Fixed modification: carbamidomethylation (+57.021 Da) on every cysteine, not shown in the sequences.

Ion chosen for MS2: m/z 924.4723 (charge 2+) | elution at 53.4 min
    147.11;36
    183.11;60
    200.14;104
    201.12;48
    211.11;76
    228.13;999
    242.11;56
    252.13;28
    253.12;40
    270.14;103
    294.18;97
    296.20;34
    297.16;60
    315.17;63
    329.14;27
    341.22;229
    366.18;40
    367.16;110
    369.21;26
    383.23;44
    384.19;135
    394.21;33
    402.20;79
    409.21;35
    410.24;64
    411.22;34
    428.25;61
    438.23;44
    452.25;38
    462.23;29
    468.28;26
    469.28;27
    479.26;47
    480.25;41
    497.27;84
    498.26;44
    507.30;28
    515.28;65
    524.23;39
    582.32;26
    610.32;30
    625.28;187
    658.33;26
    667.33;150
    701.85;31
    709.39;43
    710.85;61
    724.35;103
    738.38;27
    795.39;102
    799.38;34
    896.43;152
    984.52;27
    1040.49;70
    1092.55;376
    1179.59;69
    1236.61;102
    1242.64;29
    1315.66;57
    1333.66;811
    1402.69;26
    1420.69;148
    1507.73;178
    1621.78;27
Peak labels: y1 +K 147.11 | y2 +F 294.18 | y3 +D 409.21 | y4 +D 524.23 | y5 +T 625.28 | y6 +V 724.35 | y7 +A 795.39 | y8 +T 896.43 | y10 +PV 1092.55 | y11 +S 1179.59 | y12 +G 1236.61 | y13 +P 1333.66 | y13^2 667.33 | y14 +S 1420.69 | y14^2 710.85 | y15 +S 1507.73 | b2 +IN 228.13 | b3 +I 341.22 | b4 +S 428.25 | b5 +S 515.28 | y13-H2O 1315.66 | y13-H2O^2 658.33 | y14-H2O 1402.69 | y14-H2O^2 701.85 | b2-NH3 211.11 | b4-H2O 410.24 | b4-NH3 411.22 | b5-H2O 497.27 | b8-H2O 738.38 | a2 200.14 | int(IS-H2O) 183.11 | int(IS) 201.12 | int(SPG) 242.11 | int(NIS-H2O) 297.16 | int(NIS) 315.17 | int(SSPG) 329.14 | int(PVTA) 369.21 | int(NISS) 402.20 | int(PGSPV) 438.23 | int(PVTAV) 468.28
Best candidate: INISSPGSPVTAVTDDFK
Assignment confidence: almost certain, 99%
Mods: none
Elemental formula: C81H130N20O29
Theoretical neutral mass: 1846.9313 Da
Intensity explained: 82%
Source protein: Solute carrier family 15 member 1 (SLC15A1, P46059)
Location: 438-455
Organism: Homo sapiens
Observed mass: 1846.930 Da
Order not fixed by the main ion series: I1-N2, P9-V10

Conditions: The sample analysed here came from Homo sapiens. Proteolysis: trypsin. Precursors were fragmented using HCD.